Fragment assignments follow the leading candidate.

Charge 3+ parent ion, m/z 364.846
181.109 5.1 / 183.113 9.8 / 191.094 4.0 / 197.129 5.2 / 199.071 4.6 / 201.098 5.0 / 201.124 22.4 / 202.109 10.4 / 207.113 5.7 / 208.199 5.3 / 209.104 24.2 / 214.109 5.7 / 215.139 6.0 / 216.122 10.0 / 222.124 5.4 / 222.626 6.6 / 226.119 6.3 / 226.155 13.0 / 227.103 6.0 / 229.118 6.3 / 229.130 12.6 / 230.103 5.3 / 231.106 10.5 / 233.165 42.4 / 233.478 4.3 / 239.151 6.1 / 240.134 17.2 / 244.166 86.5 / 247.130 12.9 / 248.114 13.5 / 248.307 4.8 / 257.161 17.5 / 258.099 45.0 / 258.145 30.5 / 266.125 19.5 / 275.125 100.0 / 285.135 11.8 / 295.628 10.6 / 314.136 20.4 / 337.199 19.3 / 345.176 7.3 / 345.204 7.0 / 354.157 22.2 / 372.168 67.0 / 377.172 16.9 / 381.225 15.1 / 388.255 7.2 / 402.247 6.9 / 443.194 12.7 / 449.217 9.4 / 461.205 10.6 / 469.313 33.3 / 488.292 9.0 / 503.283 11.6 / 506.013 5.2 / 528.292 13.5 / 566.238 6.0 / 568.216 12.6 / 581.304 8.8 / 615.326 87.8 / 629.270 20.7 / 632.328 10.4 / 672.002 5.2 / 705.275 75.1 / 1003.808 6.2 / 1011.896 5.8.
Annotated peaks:
b3^2+	231.106
a2	247.130
y2-H2O	257.161
y2-NH3	258.145
b2	275.125
b4^2+	295.628
y3	388.255
b3-H2O	443.194
b3	461.205
y4	503.283
int HWED	568.216
y5	632.328
b5	705.275
Candidate sequences:
  HHWEDLQK: 99%
Modifications: none
Calculated mass: 1091.5148 Da
Cleavages seen: 4 of 7
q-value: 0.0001
Source protein: 26S proteasome regulatory subunit RPN5 (RPN5, Q12250)
Protein's organism: Saccharomyces cerevisiae
Measured neutral mass: 1091.516 Da
Order not fixed by the main ion series: L6-K8

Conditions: Taxonomy: Saccharomyces cerevisiae. Enzyme: trypsin. Spectra from Orbitrap Fusion Lumos. Peaks come from MaxQuant's processed lists, in which most multiply charged fragments are given as 1+.